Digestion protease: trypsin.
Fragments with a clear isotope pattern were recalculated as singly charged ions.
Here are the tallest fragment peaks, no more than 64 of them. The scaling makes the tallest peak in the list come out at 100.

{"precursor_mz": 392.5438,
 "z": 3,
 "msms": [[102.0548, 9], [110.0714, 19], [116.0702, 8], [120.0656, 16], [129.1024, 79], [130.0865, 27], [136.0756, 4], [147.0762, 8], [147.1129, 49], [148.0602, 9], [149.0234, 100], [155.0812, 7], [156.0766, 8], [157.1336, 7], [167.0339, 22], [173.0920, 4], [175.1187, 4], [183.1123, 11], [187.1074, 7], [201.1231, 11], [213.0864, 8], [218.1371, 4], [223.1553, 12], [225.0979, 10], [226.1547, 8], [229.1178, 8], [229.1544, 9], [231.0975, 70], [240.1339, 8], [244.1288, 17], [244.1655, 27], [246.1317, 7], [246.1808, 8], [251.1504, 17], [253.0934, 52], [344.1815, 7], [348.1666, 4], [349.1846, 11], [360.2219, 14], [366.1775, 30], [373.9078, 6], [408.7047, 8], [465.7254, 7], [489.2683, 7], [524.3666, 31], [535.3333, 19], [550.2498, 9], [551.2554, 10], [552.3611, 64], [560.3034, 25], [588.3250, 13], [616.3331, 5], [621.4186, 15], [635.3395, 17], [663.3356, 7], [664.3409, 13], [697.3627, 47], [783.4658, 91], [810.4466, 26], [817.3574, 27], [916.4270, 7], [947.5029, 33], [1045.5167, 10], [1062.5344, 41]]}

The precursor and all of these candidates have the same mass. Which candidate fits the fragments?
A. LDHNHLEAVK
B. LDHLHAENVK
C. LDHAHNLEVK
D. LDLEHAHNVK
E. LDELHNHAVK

B, namely LDHLHAENVK.

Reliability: 99%
Assigned peaks: 102.05: imm E; 110.07: imm H; 129.10: y1-H2O; 130.09: y1-NH3; 147.11: y1; 201.12: a2; 229.12: b2; 229.15: y2-NH3; 240.13: b4^2; 246.18: y2; 344.18: b6^2; 348.17: b3-H2O; 349.18: y6^2; 360.22: y3; 366.18: b3; 408.70: b7^2; 465.73: b8^2; 489.27: y4; 560.30: y5; 697.36: y6; 810.45: y7; 947.50: y8; 1062.53: y9